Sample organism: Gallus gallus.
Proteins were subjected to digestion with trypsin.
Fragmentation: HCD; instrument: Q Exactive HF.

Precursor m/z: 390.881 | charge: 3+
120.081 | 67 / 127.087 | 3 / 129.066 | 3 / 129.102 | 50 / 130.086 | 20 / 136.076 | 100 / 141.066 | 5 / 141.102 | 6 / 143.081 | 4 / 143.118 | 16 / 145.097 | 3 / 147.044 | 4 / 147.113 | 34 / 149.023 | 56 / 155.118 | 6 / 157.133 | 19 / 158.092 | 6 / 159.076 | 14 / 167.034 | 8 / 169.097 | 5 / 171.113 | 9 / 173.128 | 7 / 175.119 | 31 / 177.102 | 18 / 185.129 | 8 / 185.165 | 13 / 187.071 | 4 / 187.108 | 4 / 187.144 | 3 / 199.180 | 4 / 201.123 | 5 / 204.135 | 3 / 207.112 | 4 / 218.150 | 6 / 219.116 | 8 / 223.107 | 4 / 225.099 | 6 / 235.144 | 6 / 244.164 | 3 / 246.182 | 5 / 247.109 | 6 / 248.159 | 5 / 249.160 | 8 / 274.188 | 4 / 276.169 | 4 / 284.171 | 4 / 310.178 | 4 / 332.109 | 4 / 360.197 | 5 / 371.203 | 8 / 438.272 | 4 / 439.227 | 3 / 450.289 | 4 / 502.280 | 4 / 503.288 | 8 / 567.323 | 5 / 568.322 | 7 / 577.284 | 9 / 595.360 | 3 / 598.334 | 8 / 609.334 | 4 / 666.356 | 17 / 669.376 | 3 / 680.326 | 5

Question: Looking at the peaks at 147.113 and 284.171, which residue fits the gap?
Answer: With a residue mass of 137.059, histidine (H) matches the gap of 137.058.

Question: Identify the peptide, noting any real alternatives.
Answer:
#1 M(ox)VLAAAGGISHK (confident, 99%)

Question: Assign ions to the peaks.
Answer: 147.113 -> y1; 284.171 -> y2; 371.203 -> y3; 598.334 -> y6; 669.376 -> y7; 247.109 -> b2; 360.197 -> b3; 129.102 -> y1-18; 130.086 -> y1-17; 177.102 -> y3-18^2+; 503.288 -> y11-18^2+; 438.272 -> b5-64; 219.116 -> a2

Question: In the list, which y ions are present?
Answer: y1, y2, y3, y6 and y7.